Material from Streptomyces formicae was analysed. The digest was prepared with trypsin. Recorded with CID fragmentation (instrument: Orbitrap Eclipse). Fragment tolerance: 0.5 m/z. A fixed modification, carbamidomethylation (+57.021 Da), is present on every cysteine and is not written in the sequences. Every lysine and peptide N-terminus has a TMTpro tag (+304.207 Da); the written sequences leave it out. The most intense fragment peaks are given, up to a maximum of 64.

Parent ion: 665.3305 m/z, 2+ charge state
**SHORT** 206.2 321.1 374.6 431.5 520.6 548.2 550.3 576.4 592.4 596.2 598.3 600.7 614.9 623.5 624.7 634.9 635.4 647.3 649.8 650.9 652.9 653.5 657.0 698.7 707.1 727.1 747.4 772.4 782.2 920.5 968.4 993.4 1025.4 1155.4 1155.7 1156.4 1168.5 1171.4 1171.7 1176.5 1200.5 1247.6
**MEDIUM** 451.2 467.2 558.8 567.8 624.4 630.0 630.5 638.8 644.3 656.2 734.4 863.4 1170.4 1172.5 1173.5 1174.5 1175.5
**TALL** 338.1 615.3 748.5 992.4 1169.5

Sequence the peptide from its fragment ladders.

The precursor at m/z 665.3305 with charge 2+ has a neutral mass of 1328.646 Da.

y series (read from the C-terminus; start 19.018, water plus a proton):
y2 338.1: +319.1 = maybe R + Y; order not shown
y3 467.2: +129.1 = E
y4 596.2: +129.0 = E
y5 782.2: +186.0 = W
y6 968.4: +186.2 = W
Going from the last y ion to the whole peptide (MH+): 361.3 = G with the terminal +304.21

The b ions, taken from the N-terminus, build up from a proton (1.007):
b2 548.2: +547.2 = maybe D + Q, or E + N, or G + W, or R + S, after taking off the terminal +304.21; order not shown
b3 734.4: +186.2 = W
b4 863.4: +129.0 = E
b5 992.4: +129.0 = E
Remaining mass between the last b ion and MH+ - H2O: 319.2 = maybe R + Y; order not shown

From these steps alone: GWWEE(319.1 Da).

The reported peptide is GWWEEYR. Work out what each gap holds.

- YR: calculated 319.164, observed 319.1
Whole peptide: calculated 1328.647 Da, measured 1328.646.

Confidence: 99%
Peak annotations: 338.1 y2, 467.2 y3, 596.2 y4, 782.2 y5, 968.4 y6, 548.2 b2, 734.4 b3, 863.4 b4, 992.4 b5, 321.1 y2-NH3, 656.2 prec-H2O^2+, 993.4 b5 isotope